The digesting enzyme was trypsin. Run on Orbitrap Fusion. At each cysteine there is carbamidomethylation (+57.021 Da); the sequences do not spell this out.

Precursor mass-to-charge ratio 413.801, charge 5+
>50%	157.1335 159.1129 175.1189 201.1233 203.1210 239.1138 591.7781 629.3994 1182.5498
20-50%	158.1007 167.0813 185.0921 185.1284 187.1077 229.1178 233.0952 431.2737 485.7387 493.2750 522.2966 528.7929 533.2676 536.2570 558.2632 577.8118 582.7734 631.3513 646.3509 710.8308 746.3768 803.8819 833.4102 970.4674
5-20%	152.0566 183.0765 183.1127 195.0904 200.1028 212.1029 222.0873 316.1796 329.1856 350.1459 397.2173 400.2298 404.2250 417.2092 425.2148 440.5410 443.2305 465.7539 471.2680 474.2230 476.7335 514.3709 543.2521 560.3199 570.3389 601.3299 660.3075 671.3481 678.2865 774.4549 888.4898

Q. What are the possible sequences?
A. VEMVSVTHPDHSDAEQKR 0.99

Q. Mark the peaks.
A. y10²⁺ 591.7781 | internal VS-CO 159.1129 | a2 201.1233 | y1 175.1189 | internal TH 239.1138 | y10 1182.5498 | b2 229.1178 | y7 833.4102 | y5 631.3513 | y8²⁺ 485.7387 | internal VS 187.1077 | y10-H2O²⁺ 582.7734 | b7 746.3768 | y12²⁺ 710.8308 | y8 970.4674 | y14³⁺ 536.2570 | y3 431.2737 | y14²⁺ 803.8819 | y5²⁺ 316.1796 | b12³⁺ 440.5410 | y8-H2O²⁺ 476.7335 | y12³⁺ 474.2230 | b12²⁺ 660.3075 | y4 560.3199 | internal HPD 350.1459 | y7²⁺ 417.2092 | y9²⁺ 543.2521 | internal SVTH 425.2148

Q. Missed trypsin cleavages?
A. 1 left uncut: after K17.